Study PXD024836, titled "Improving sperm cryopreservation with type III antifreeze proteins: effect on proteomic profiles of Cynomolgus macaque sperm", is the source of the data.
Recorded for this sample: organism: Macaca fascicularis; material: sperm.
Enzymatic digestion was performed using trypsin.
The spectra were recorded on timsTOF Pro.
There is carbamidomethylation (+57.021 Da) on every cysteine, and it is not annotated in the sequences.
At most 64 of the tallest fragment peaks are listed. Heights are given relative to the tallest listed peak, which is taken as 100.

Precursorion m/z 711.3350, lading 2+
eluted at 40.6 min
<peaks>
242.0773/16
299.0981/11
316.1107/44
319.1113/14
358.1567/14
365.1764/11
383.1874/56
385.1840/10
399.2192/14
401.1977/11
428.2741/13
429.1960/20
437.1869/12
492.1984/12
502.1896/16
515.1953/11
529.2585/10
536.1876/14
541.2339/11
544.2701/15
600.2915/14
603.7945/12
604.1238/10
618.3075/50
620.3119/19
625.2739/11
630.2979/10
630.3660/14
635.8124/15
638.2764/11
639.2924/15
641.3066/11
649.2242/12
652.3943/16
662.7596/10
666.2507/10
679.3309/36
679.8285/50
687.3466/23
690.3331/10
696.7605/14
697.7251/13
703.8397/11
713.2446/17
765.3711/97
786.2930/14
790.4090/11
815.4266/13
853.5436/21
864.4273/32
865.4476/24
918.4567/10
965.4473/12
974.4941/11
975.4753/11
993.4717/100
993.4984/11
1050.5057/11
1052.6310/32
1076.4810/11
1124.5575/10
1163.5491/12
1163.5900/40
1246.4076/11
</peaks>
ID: EEGIEVFEDQVK
Match probability: 90%
Not ruled out: none found
Modified residues: none | Cleavages seen: 5 of 11 | Order taken from the database: E5-V6, E8-K12
Identified fragments: 618.3075 is y5 | 765.3711 is y6 | 383.1874 is y6^2 | 993.4984 is y8 | 1163.5900 is y10 | 316.1107 is b3 | 429.1960 is b4 | 600.2915 is y5-H2O | 975.4753 is y8-H2O | 639.2924 is b6-H2O | 399.2192 is int(GIEV)